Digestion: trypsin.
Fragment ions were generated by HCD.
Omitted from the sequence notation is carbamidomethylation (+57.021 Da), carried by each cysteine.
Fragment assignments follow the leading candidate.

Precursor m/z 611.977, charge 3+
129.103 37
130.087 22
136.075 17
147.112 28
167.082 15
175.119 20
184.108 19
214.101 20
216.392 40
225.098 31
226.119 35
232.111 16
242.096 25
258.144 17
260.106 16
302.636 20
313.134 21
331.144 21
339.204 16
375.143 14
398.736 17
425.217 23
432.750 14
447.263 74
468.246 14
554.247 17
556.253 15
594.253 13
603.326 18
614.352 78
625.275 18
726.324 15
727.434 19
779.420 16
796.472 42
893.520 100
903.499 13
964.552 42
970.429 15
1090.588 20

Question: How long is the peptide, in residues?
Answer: Residues: 16.

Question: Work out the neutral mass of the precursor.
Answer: The value is 1832.909 Da, the product of (m/z − 1.00728) and 3.

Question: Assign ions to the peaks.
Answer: {"y1-H2O+": 129.103, "y1-NH3+": 130.087, "y1+": 147.112, "b2+": 225.098, "y2-H2O+": 258.144, "internal LPQ": 339.204, "b4+": 425.217, "y7++": 432.750, "internal PQLE": 468.246, "b10++": 554.247, "b5+": 556.253, "y5+": 614.352, "b6-H2O+": 625.275, "b7-H2O+": 726.324, "y6+": 727.434, "b9+": 970.429, "y9+": 1090.588}

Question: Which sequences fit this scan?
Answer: HSSLMSTPEHLPQLEK [secure]

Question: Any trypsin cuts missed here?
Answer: None present.

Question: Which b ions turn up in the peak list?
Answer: b2, b4, b5, b9 and b10.

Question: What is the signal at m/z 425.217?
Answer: Peak m/z 425.217 -> b4+: the first 4 residues (HSSL), charge 1+.

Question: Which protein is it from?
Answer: Expressed protein (EmuJ_000745900, A0A068Y5Y0), residues 475 to 490.